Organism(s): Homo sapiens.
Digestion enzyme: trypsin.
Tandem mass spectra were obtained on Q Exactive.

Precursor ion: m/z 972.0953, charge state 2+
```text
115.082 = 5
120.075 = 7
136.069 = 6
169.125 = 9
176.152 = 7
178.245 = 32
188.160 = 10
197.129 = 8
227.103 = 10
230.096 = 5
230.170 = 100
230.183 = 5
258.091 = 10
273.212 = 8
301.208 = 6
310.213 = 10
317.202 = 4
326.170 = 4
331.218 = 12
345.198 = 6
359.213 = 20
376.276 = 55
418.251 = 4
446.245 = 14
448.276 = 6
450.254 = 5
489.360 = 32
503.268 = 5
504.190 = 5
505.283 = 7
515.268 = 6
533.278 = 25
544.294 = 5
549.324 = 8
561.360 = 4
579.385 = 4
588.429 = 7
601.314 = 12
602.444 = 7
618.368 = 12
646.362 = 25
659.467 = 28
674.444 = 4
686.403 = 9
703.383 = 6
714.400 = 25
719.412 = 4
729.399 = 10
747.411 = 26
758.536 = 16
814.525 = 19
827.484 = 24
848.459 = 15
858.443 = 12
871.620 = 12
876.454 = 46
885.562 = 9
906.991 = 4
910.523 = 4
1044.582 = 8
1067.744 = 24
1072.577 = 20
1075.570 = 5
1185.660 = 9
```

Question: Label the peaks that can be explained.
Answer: 376.276 is y1 +K(tmt) | 489.360 is y2 +L | 602.444 is y3 +L | 659.467 is y4 +G | 758.536 is y5 +V | 871.620 is y6 +I | 1067.744 is y8 +PV | 359.213 is b1 +(tmt)-E | 446.245 is b2 +S | 533.278 is b3 +S | 646.362 is b4 +L | 747.411 is b5 +T | 876.454 is b6 +E | 1072.577 is b8 +PV | 1185.660 is b9 +I | 515.268 is b3-18 | 729.399 is b5-18 | 858.443 is b6-18 | 331.218 is a1 | 418.251 is a2 | 505.283 is a3 | 618.368 is a4 | 719.412 is a5 | 848.459 is a6 | 1044.582 is a8 | 197.129 is PV internal | 227.103 is EP internal | 310.213 is PVI internal | 326.170 is EPV internal | 579.385 is PVIVGL internal | 230.170 is tag ion

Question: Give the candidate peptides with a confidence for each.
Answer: (tmt)-ESSLTEPVIVGLLK(tmt)
Probability correct: 99%

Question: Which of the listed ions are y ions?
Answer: y1, y2, y3, y4, y5, y6 and y8.